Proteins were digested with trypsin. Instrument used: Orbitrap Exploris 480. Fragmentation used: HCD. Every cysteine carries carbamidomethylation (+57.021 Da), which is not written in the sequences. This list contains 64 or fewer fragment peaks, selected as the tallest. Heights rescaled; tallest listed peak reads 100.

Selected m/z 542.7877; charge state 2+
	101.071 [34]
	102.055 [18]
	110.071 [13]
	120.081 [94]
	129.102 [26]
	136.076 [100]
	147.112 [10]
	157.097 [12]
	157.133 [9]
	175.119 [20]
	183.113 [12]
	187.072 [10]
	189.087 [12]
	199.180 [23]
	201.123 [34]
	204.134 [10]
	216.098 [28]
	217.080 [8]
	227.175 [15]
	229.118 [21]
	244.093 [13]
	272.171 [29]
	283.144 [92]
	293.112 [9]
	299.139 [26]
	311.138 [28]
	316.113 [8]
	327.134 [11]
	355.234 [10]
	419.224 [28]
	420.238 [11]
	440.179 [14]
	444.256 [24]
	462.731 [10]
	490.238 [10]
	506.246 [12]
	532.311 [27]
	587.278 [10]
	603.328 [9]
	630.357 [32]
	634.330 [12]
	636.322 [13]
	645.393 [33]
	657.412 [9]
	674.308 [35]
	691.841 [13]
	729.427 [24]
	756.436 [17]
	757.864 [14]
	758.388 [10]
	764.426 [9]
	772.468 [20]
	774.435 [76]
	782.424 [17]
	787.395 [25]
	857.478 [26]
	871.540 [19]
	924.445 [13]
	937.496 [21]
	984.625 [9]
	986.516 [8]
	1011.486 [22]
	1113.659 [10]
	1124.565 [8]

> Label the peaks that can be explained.
immonium Q 101.071
immonium E 102.055
immonium F 120.081
y1-H2O 129.102
immonium Y 136.076
y1 147.112
y2 204.134
a2 283.144
b2 311.138
y4 419.224
b3 440.179
y5 532.311
y6 645.393
y7 774.435
y8 937.496

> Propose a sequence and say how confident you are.
- FYELLSQGK (very high, 99%)
Probably co-isolated: LDQFLSHLSGEEPR (3+), giving y1 175.119, b2 229.118, y2 272.171, y5 587.278, y6 674.308, y7 787.395, y8 924.445, y9 1011.486, y10 1124.565